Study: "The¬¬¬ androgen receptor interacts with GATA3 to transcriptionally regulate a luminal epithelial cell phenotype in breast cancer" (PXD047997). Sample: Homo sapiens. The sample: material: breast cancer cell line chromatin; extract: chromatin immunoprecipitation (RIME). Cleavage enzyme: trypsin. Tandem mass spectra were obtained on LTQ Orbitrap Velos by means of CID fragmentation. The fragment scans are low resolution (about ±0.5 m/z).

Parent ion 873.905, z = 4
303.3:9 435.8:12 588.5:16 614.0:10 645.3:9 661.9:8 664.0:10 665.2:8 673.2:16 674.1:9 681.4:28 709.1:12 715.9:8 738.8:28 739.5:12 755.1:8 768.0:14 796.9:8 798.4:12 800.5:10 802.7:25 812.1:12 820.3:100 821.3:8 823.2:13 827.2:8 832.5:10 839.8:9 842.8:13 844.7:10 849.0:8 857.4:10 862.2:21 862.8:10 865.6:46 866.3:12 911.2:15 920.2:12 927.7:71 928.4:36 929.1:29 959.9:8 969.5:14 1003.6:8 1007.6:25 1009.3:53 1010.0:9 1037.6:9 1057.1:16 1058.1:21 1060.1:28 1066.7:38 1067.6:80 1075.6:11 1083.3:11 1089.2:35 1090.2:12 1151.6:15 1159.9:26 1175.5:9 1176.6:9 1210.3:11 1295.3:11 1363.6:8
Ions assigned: y2 (303.3) | y8^2 (435.8) | b10^2 (588.5) | y19^3 (673.2) | b11^2 (681.4) | b12^2 (738.8) | y16^2 or b13^2 (820.3) | y18^2 (927.7) | y19^2 (1009.3) | y20^2 (1066.7) | y29^3 (1089.2) | y21^2 (1159.9) | b10 (1175.5) | y22^2 (1210.3)
Interpretation: LNVFKNDQDTWDYTNPNLSGQGDPGSNPN(+0.98)KR (low) / LNVFKNDQDTWDYTNPNLSGQGDPGSN(+0.98)PNKR (very low) / LNVFKNDQDTWDYTN(+0.98)PNLSGQGDPGSNPNKR (very low)
These differ only in where the modification sits.
Precursor neutral mass: 3491.591 Da